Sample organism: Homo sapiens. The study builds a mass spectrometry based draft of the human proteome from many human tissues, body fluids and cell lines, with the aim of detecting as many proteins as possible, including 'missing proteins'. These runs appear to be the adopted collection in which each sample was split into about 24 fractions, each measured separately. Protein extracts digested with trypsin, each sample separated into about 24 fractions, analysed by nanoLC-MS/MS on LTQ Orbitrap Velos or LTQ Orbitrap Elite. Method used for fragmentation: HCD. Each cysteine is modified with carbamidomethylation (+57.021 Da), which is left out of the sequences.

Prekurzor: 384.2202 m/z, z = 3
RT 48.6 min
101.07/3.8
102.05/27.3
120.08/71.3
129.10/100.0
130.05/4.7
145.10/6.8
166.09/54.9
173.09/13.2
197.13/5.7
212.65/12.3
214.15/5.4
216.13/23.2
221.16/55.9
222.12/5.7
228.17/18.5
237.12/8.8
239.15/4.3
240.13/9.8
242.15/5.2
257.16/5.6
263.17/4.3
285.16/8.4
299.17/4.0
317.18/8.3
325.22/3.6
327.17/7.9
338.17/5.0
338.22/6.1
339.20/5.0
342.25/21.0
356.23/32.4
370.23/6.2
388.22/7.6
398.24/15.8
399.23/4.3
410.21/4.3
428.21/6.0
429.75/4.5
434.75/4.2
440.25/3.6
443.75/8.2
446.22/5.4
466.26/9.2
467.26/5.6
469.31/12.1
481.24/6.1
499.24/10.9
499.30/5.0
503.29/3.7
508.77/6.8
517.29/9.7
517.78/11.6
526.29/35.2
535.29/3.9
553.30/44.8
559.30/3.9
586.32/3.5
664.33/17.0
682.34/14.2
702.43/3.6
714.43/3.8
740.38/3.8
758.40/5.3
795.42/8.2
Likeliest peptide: VKQIESKTAF (confident, 99%)
Chemical formula: C52H87N13O16
Theoretical neutral mass: 1149.6394 Da
Error: -0.5 ppm
Share of listed intensity explained: 57%
Cleavages seen: 9 of 9
Protein's organism: Homo sapiens
Precursor neutral mass: 1149.639 Da
Stretches of unproven order: none
Annotated peaks:
101.07,imm. Q
102.05,imm. E
120.08,imm. F
145.10,internal-TA-CO
166.09,y1
173.09,internal-TA
214.15,internal-QI-CO
216.13,internal-SK
228.17,b2
237.12,y2
242.15,internal-QI
257.16,internal-KQ
317.18,internal-SKT
338.17,y3
338.22,b3-H2O
339.20,b3-NH3
356.23,b3
388.22,internal-SKTA
398.24,b7-H2O²⁺
446.22,internal-ESKT
466.26,y4
469.31,b4
517.78,y9-NH3²⁺
526.29,y9²⁺
535.29,y5-H2O
553.30,y5
664.33,y6-H2O
682.34,y6
795.42,y7